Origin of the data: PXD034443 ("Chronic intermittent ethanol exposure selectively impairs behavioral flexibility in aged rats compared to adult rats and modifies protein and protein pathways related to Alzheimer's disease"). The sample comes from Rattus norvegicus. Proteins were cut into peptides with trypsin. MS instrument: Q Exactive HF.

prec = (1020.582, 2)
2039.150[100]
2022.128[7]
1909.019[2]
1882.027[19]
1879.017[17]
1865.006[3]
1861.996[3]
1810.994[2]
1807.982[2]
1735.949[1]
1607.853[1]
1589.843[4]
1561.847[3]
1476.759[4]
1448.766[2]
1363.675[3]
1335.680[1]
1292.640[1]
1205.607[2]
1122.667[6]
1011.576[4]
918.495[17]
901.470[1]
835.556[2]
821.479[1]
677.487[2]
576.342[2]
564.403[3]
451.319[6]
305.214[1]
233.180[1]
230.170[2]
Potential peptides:
1. (+304.21)-RDVAGDASESALLK(+304.21) [near certain, 99%]
Modified residues: a TMTpro tag on the N-terminus and a TMTpro tag on K14
Theoretical neutral mass: 2039.1508 Da
Matched intensity: 29%
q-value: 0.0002
Protein's organism: Rattus norvegicus
Precursor neutral mass: 2039.149 Da
Fragment annotation:
2039.150[100] n/a
2022.128[7] n/a
1909.019[2] n/a
1882.027[19] n/a
1879.017[17] n/a
1865.006[3] n/a
1861.996[3] n/a
1810.994[2] n/a
1807.982[2] n/a
1735.949[1] n/a
1607.853[1] n/a
1589.843[4] b(13)
1561.847[3] y(13)-H2O
1476.759[4] b(12)
1448.766[2] a(12)
1363.675[3] b(11)
1335.680[1] a(11)
1292.640[1] b(10)
1205.607[2] b(9)
1122.667[6] y(8)
1011.576[4] precursor-H2O++
918.495[17] b(6)
901.470[1] b(6)-NH3
835.556[2] y(5)
821.479[1] n/a
677.487[2] y(3)
576.342[2] b(2)
564.403[3] y(2)
451.319[6] y(1)
305.214[1] intact tag
233.180[1] n/a
230.170[2] n/a